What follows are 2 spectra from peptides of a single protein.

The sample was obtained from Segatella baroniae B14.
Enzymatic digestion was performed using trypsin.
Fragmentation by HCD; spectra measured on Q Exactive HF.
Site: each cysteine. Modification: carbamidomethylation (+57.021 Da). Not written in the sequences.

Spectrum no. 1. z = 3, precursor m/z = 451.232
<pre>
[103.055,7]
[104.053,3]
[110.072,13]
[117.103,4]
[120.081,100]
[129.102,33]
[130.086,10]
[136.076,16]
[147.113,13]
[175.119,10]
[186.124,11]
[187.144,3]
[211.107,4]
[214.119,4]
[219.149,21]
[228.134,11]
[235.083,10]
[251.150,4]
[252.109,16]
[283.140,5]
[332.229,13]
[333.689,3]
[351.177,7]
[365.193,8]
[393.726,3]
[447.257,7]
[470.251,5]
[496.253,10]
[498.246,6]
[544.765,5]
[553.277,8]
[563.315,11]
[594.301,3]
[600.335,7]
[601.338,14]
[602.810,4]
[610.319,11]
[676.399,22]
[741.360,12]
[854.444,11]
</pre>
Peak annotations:
120.081	immonium F
129.102	y1-H2O
219.149	a2
252.109	int NH
136.076	immonium Y
110.072	immonium H
147.113	y1
332.229	y3
741.360	y6
610.319	y5
186.124	int GK
854.444	y7
130.086	y1-NH3
496.253	y8^2
365.193	int NHL
553.277	y9^2
447.257	y4
351.177	int VNH
498.246	b4
470.251	a4
544.765	y9-NH3^2
214.119	int VN
602.810	y10^2
251.150	int HL
594.301	b5-NH3
104.053	immonium M
Interpretation: FVNHLMYDGKK, 99%

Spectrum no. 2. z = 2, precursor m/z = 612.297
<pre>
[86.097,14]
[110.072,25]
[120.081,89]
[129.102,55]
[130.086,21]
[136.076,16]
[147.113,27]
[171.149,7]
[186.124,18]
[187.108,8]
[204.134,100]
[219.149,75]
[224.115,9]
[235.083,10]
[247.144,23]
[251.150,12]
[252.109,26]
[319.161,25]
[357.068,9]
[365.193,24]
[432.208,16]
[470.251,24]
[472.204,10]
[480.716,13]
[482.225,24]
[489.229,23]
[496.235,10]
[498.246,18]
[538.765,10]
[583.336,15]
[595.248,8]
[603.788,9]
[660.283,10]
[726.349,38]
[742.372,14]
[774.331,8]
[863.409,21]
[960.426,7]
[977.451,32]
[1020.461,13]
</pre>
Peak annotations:
204.134	y2
120.081	immonium F
219.149	a2
129.102	y1-H2O
726.349	y6
977.451	y8
147.113	y1
252.109	int NH
319.161	y3
110.072	immonium H
365.193	int NHL
482.225	y4
470.251	a4
489.229	y8^2
247.144	b2
130.086	y1-NH3
863.409	y7
498.246	b4
186.124	y2-H2O
136.076	immonium Y
432.208	y7^2
742.372	b6
86.097	immonium L/I
480.716	y8-NH3^2
1020.461	b8
251.150	int HL
496.235	int NHLM
538.765	y9^2
224.115	int NH-CO
603.788	prec-NH3^2
187.108	y2-NH3
960.426	y8-NH3
Interpretation: FVNHLMYDGK, 99%

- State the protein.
  Small ribosomal subunit protein uS7 (rpsG, D8E064).

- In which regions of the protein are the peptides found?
  FVNHLMYDGK (25-34), FVNHLMYDGKK (25-35).

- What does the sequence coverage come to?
  Of the 158 residues in the protein, the peptides cover 11, or 7%.